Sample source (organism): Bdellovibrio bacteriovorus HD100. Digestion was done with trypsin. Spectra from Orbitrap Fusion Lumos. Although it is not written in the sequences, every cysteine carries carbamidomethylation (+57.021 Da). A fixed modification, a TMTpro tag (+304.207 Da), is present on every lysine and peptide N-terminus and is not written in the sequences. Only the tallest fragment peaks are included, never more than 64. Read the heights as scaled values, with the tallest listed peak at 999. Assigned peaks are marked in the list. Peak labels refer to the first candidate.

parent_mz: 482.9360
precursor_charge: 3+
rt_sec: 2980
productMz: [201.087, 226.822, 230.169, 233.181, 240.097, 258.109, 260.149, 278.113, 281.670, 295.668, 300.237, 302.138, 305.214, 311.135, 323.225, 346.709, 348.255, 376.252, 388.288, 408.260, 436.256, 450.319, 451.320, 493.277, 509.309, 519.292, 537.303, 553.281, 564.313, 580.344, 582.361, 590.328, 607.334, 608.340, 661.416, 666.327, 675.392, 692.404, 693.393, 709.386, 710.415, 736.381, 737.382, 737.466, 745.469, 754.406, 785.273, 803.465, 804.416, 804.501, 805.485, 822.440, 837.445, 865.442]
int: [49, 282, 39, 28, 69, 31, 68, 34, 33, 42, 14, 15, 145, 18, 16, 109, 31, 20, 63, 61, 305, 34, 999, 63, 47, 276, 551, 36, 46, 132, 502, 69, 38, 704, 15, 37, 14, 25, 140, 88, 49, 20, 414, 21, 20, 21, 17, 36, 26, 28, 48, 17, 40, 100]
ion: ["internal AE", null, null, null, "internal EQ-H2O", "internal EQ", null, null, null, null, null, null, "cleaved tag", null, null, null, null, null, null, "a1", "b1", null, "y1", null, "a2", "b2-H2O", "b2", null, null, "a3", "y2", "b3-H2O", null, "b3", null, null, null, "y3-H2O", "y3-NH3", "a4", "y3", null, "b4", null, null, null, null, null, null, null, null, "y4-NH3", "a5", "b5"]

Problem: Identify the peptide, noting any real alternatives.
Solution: MTAEQMK
ID confidence: near certain, 99%